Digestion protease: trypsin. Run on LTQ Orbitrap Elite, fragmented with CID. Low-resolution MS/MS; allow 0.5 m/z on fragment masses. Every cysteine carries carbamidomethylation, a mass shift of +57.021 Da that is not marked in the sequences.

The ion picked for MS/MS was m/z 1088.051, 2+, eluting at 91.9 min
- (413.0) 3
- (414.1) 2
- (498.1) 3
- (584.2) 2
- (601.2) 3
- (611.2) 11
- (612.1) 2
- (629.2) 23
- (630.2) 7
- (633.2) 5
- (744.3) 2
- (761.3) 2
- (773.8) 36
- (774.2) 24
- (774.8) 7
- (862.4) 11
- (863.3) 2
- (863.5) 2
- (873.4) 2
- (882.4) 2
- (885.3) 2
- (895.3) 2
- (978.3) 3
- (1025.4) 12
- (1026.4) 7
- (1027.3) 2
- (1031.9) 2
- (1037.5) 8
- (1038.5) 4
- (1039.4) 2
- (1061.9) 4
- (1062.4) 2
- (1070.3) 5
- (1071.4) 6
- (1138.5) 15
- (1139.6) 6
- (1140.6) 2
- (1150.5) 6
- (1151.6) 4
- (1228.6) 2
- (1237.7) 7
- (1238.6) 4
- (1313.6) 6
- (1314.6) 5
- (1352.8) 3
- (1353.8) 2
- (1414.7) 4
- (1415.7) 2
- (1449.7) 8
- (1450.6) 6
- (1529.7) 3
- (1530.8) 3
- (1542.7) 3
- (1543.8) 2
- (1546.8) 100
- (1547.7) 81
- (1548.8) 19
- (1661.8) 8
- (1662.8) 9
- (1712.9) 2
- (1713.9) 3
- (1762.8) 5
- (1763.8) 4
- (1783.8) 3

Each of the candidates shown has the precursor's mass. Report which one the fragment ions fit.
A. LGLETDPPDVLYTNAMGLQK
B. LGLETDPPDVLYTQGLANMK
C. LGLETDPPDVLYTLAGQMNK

B
How many b and y ions match? 19 for A, 23 for B and 20 for C.

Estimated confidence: 99%
Fragment matches: 633.2 y6+ | 761.3 y7+ | 862.4 y8+ | 1025.4 y9+ | 1138.5 y10+ | 1237.7 y11+ | 1449.7 y13+ | 1546.8 y14+ | 773.8 y14++ | 1661.8 y15+ | 1762.8 y16+ | 629.2 b6+ | 1037.5 b10+ | 1150.5 b11+ | 1313.6 b12+ | 1414.7 b13+ | 1542.7 b14+ | 1712.9 b16+ | 1783.8 b17+ | 744.3 y7-NH3+ | 1529.7 y14-NH3+ | 611.2 b6-H2O+ | 601.2 a6+ | 612.1 b6-H2O+ 13C | 630.2 b6+ 13C | 863.3 y8+ 13C | 1026.4 y9+ 13C | 1038.5 b10+ 13C | 1139.6 y10+ 13C | 1151.6 b11+ 13C | 1238.6 y11+ 13C | 1314.6 b12+ 13C | 1415.7 b13+ 13C | 1450.6 y13+ 13C | 1530.8 y14-NH3+ 13C | 1543.8 b14+ 13C | 1547.7 y14+ 13C | 1662.8 y15+ 13C | 1713.9 b16+ 13C | 1763.8 y16+ 13C